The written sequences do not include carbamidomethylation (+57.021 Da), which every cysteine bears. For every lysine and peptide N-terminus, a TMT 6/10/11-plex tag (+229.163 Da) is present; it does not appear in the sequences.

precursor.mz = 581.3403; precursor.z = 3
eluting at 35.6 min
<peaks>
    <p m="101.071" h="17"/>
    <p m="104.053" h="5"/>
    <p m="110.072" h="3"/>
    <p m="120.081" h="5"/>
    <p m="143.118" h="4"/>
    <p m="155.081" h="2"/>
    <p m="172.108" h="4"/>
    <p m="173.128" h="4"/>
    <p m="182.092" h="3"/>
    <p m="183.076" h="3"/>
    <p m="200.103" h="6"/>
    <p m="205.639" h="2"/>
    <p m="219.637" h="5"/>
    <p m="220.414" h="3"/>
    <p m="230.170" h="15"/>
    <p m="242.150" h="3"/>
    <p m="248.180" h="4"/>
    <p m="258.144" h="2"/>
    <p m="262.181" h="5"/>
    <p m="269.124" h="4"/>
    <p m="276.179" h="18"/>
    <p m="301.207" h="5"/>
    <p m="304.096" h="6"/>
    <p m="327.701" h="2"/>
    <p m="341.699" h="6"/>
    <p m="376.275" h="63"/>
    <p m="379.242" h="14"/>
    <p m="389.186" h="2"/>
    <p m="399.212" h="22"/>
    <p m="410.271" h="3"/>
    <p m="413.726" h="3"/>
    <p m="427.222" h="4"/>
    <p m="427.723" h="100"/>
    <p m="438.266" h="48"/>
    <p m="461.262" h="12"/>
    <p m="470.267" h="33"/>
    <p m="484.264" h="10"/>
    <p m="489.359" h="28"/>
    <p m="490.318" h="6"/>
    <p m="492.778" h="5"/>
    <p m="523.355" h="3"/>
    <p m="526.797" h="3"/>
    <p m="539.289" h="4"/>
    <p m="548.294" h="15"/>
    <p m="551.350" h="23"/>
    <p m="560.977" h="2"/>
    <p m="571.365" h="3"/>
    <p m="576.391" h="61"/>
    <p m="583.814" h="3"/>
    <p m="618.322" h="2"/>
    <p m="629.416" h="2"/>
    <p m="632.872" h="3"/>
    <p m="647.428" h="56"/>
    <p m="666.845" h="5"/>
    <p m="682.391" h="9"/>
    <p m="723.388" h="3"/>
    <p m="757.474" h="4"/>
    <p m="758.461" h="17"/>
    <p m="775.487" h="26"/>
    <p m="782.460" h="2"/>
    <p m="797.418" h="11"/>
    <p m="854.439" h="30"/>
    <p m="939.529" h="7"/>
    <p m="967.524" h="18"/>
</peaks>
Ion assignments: 376.28 y1+, 489.36 y2+, 576.39 y3+, 647.43 y4+, 775.49 y5+, 301.21 b1+, 438.27 b2+, 219.64 b2++, 551.35 b3+, 276.18 b3++, 682.39 b4+, 341.70 b4++, 797.42 b5+, 399.21 b5++, 854.44 b6+, 427.72 b6++, 967.52 b7+, 484.26 b7++, 548.29 b8++, 583.81 b9++, 629.42 y4-H2O+, 757.47 y5-H2O+, 758.46 y5-NH3+, 379.24 y5-H2O++, 539.29 b8-H2O++, 618.32 b10-H2O++, 410.27 a2+, 523.36 a3+, 939.53 a7+, 172.11 int QA-CO, 200.10 int QA, 242.15 int IQ, 304.10 int MDG, 101.07 imm(Q), 104.05 imm(M), 110.07 imm(H), 230.17 cleaved tag
Plausible peptides:
* AHIMDGIQASLK (near certain, 99%)
Modifications: only the fixed ones | Precursor mass error: +1.6 ppm | Bond coverage: 11 of 11 | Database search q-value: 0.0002 | Residues the ladder does not order: none

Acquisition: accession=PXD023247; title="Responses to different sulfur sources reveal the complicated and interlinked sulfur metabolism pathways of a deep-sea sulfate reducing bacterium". The biological source of the sample is Oceanidesulfovibrio marinus. Conditions of this sample: run type: fraction series; strain: CS1; material: cells. The digest was prepared with trypsin. Which instrument and fragmentation? Q Exactive Plus and HCD.